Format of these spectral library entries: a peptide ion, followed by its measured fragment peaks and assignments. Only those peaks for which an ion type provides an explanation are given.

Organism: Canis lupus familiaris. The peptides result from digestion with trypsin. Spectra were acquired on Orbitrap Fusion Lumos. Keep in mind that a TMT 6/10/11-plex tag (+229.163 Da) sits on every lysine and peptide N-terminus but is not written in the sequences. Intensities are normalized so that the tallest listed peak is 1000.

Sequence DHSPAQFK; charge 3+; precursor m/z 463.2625
(376.275,1000) y1+
(482.256,966) b2+
(523.344,953) y2+
(230.170,934) intact tag
(345.197,782) b1+
(569.288,632) b3+
(454.260,501) a2+
(634.378,396) y3-NH3+
(541.294,337) a3+
(651.404,327) y3+
(285.147,326) b3++
(551.277,300) b3-H2O+
(722.441,242) y4+
(110.071,235) imm H
(276.142,222) b3-H2O++
(141.102,185) internal-PA-CO
(169.097,135) internal-PA
(737.379,134) b5+
(369.192,125) b5++
(120.081,121) imm F
(333.674,108) b4++
(424.217,104) b6-H2O++
(705.410,99) y4-NH3+
(317.201,92) a1+
(360.189,82) b5-H2O++
(232.625,74) b2-H2O++
ID confidence: 0.99

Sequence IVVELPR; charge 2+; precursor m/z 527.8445
(670.435,1000) b4+
(230.170,778) intact tag
(255.145,581) y2-NH3+
(385.256,454) y3+
(343.254,450) b1+
(712.437,416) y6+
(541.391,375) b3+
(175.119,341) y1+
(783.519,338) b5+
(442.323,334) b2+
(315.259,243) a1+
(272.171,238) y2+
(328.187,113) internal-VVE
(199.143,81) internal-VV
(613.367,81) y5+
(229.119,61) internal-VE
(112.087,47) imm R-NH3
ID confidence: 0.99